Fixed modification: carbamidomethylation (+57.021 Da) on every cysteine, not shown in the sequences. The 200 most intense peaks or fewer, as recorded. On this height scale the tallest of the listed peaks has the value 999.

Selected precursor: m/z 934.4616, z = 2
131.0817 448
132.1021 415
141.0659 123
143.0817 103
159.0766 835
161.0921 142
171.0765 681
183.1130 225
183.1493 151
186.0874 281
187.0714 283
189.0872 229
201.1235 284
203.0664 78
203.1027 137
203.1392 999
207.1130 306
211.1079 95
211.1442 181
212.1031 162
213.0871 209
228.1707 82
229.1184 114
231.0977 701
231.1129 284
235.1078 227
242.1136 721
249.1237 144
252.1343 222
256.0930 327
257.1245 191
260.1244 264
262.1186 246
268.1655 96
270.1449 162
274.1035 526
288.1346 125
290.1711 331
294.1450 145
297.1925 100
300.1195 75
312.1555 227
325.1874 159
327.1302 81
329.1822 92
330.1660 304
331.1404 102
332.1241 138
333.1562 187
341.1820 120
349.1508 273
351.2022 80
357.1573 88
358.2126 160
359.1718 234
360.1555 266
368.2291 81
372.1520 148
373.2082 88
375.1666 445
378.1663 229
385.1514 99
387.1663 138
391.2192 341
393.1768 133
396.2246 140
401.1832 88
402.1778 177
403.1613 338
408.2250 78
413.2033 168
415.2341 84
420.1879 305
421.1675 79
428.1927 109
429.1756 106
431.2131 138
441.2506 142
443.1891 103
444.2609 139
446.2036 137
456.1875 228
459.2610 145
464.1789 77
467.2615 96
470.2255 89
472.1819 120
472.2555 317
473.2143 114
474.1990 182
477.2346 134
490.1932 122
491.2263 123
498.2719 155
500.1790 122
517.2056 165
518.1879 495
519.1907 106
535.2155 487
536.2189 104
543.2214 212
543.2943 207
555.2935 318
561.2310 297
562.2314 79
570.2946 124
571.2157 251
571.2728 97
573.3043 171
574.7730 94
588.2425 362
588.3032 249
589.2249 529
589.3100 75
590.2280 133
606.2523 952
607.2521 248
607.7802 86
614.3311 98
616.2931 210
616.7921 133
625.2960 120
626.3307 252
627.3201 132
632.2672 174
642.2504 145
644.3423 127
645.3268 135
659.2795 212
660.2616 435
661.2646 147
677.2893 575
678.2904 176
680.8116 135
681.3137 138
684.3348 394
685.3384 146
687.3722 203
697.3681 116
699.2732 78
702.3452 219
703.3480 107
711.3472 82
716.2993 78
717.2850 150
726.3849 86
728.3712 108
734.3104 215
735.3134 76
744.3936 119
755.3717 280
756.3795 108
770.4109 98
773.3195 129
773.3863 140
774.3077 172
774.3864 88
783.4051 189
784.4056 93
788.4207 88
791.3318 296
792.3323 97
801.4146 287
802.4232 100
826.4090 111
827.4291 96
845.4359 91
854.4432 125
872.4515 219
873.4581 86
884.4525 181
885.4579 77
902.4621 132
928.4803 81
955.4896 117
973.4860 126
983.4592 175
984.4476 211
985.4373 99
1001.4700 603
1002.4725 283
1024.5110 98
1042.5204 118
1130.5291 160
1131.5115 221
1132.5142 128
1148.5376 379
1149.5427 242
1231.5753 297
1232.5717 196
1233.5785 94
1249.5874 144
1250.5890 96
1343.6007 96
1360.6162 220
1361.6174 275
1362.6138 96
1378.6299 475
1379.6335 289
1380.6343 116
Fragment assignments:
ion	m/z
y_1	132.10
int. AA	143.08
a_2	159.08
int. TS-CO	161.09
int. TS-H2O	171.08
int. VT-H2O	183.11
int. PL-CO	183.15
int. NA	186.09
b_2	187.07
int. TS	189.09
int. VT	201.12
int. DS	203.07
int. TE-CO	203.10
y_2	203.14
int. SF-CO	207.11
int. EV-H2O	211.11
int. PL	211.14
int. GGP	212.10
int. TE-H2O	213.09
int. EV	229.12
int. TE	231.10
int. FT-H2O	231.11
int. SF	235.11
int. TSA-H2O	242.11
int. FT	249.12
b_3-H2O	256.09
int. NAA	257.12
int. TSA	260.12
int. FN	262.12
int. GPL	268.17
b_3	274.10
y_3	290.17
int. TEV-H2O	312.16
int. GGPL	325.19
int. TEV	330.17
int. SFN-H2O	331.14
int. FNA	333.16
int. SFN	349.15
int. PLF	358.21
int. FTE-H2O	360.16
y_4-H2O	373.21
int. FTE	378.17
y_4	391.22
a_4	393.18
b_4-H2O	403.16
int. GPLF	415.23
int. SFNA	420.19
b_4	421.17
int. TEVT	431.21
int. PLFT	459.26
int. DSFN	464.18
int. FTEV	477.23
b_5-H2O	517.21
b_5-NH3	518.19
b_5-NH3 iso1	519.19
b_5	535.22
b_5 iso1	536.22
b_6-H2O	588.24
int. PLFTE	588.30
b_6-NH3	589.22
int. PLFTE iso1	589.31
b_6-NH3 iso1	590.23
b_6	606.25
b_6 iso1	607.25
b_7-H2O	659.28
b_7-NH3	660.26
b_7-NH3 iso1	661.26
b_7	677.29
b_7 iso1	678.29
int. PLFTEV	687.37
b_8-H2O	716.30
b_8-NH3	717.29
b_8	734.31
b_8 iso1	735.31
b_9-H2O	773.32
b_9-NH3	774.31
b_9	791.33
b_9 iso1	792.33
b_11-H2O	983.46
b_11-NH3	984.45
b_11	1001.47
b_11 iso1	1002.47
b_12-H2O	1130.53
b_12-NH3	1131.51
b_12-NH3 iso1	1132.51
b_12	1148.54
b_12 iso1	1149.54
b_13-H2O	1231.58
b_13-H2O iso1	1232.57
b_13-H2O iso2	1233.58
b_13	1249.59
b_13 iso1	1250.59
b_14-H2O	1360.62
b_14-H2O iso1	1361.62
b_14-H2O iso2	1362.61
b_14	1378.63
b_14 iso1	1379.63
b_14 iso2	1380.63
Plausible peptides:
#1 ADSFNAAGGPLFTEVTSAL - 99%
PTMs: none; Mass error: +4.6 ppm; Intensity explained: 63%; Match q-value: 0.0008; Source protein: Pyruvate flavodoxin/ferredoxin oxidoreductase domain protein (Cthe_2392, A3DI15); Position in protein: 322-340; Termini: one end was not made by the enzyme; Stretches of unproven order: A1-D2, P10-L11

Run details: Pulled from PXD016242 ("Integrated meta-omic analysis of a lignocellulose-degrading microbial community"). Proteins were digested with trypsin. Fragmentation: HCD; instrument: Q Exactive.